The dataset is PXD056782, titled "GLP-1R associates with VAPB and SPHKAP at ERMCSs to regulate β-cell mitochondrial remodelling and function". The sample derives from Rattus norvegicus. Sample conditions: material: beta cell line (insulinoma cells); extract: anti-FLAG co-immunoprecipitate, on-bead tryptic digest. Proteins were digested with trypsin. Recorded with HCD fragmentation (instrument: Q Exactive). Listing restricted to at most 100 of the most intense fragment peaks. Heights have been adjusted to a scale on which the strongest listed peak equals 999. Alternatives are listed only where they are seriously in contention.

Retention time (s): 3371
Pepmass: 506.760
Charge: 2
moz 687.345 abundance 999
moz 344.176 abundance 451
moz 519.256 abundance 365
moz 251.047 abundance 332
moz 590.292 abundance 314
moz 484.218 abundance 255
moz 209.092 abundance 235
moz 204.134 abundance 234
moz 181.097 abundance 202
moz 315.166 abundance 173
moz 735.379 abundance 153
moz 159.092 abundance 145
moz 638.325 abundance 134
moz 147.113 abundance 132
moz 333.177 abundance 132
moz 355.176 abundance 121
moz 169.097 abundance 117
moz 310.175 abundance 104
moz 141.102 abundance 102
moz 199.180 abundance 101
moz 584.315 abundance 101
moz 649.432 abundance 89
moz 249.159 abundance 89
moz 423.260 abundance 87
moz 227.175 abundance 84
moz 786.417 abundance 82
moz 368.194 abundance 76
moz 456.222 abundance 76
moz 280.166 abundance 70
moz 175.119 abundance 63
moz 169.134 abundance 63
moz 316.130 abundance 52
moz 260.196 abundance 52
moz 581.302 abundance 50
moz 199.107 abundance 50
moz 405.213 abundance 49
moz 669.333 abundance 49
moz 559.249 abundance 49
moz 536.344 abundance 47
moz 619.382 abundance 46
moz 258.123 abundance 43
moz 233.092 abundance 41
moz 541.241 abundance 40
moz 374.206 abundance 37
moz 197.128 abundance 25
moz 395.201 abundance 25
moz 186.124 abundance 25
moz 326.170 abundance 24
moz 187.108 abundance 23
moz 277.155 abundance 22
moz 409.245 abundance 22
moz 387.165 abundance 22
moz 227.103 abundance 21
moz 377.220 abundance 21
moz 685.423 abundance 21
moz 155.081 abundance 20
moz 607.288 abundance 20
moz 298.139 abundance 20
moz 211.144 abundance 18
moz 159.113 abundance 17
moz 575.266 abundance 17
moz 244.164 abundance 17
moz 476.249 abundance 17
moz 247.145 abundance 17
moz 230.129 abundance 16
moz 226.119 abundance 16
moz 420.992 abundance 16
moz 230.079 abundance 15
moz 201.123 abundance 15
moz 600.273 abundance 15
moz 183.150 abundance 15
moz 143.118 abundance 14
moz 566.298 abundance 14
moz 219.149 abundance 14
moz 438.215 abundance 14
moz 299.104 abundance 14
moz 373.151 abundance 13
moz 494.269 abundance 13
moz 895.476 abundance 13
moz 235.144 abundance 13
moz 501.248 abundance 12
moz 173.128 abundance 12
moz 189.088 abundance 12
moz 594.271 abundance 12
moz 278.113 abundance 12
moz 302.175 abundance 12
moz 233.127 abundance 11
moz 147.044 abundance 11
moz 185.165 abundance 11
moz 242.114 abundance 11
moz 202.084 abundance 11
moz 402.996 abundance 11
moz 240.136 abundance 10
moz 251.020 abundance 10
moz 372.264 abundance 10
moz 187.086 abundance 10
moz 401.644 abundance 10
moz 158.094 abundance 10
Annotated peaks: 147.113: y1; 204.134: y2; 333.177: y3; 519.256: y4; 590.292: y5; 687.345: y6; 344.176: y6^2+; 786.417: y7; 227.103: b2; 326.170: b3; 186.124: y2-18; 187.108: y2-17; 315.166: y3-18; 501.248: y4-18; 669.333: y6-18; 209.092: b2-18; 405.213: b4-18; 476.249: b5-18; 199.107: a2; 141.102: internal PA-28; 169.097: internal PA; 169.134: internal PV-28; 197.128: internal PV; 230.129: internal AW-28; 258.123: internal AW; 316.130: internal WE; 355.176: internal PAW; 373.151: internal WEG; 387.165: internal AWE; 484.218: internal PAWE; 541.241: internal PAWEG; 159.092: Imm-W
Hits:
1) EPVPAWEGK (confidence 0.99)
Modified residues: none
Calculated monoisotopic mass: 1011.5025 Da
Cleavages seen: 7 of 8
Measured neutral mass: 1011.505 Da
Order taken from the database: E1-P2